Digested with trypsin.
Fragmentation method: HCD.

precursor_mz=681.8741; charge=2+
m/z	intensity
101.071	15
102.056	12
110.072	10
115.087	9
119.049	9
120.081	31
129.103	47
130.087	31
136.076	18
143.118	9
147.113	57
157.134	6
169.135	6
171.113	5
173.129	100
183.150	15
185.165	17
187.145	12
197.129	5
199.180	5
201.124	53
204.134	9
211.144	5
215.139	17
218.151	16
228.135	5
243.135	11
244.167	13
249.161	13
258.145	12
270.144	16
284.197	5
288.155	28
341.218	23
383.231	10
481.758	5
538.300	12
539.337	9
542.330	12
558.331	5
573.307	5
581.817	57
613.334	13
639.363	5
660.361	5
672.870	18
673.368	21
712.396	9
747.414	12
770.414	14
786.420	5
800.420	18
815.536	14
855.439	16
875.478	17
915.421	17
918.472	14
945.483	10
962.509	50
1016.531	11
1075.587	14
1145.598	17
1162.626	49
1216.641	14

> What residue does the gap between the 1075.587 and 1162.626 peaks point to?
That is a gap of 87.039, so it matches serine (S) (residue mass 87.032).

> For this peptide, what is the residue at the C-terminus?
That is lysine (K).

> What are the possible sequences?
TVSLSQMLREAK (99%)

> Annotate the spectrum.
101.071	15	immonium Q
102.056	12	immonium E
110.072	10	?
115.087	9	?
119.049	9	?
120.081	31	?
129.103	47	y(1)-H2O
130.087	31	y(1)-NH3
136.076	18	?
143.118	9	?
147.113	57	y(1)
157.134	6	?
169.135	6	?
171.113	5	?
173.129	100	a(2)
183.150	15	?
185.165	17	?
187.145	12	?
197.129	5	?
199.180	5	?
201.124	53	b(2)
204.134	9	?
211.144	5	?
215.139	17	?
218.151	16	y(2)
228.135	5	?
243.135	11	?
244.167	13	?
249.161	13	?
258.145	12	?
270.144	16	b(3)-H2O
284.197	5	?
288.155	28	b(3)
341.218	23	?
383.231	10	b(4)-H2O
481.758	5	y(8) 2+
538.300	12	y(9) 2+
539.337	9	?
542.330	12	?
558.331	5	?
573.307	5	b(10) 2+
581.817	57	y(10) 2+
613.334	13	?
639.363	5	?
660.361	5	?
672.870	18	precursor-H2O 2+
673.368	21	precursor-NH3 2+
712.396	9	?
747.414	12	y(6)
770.414	14	?
786.420	5	?
800.420	18	?
815.536	14	?
855.439	16	?
875.478	17	y(7)
915.421	17	?
918.472	14	?
945.483	10	y(8)-NH3
962.509	50	y(8)
1016.531	11	?
1075.587	14	y(9)
1145.598	17	b(10)
1162.626	49	y(10)
1216.641	14	b(11)

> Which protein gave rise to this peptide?
Protein NOXP20 (FAM114A1, Q8IWE2), residues 259 to 270.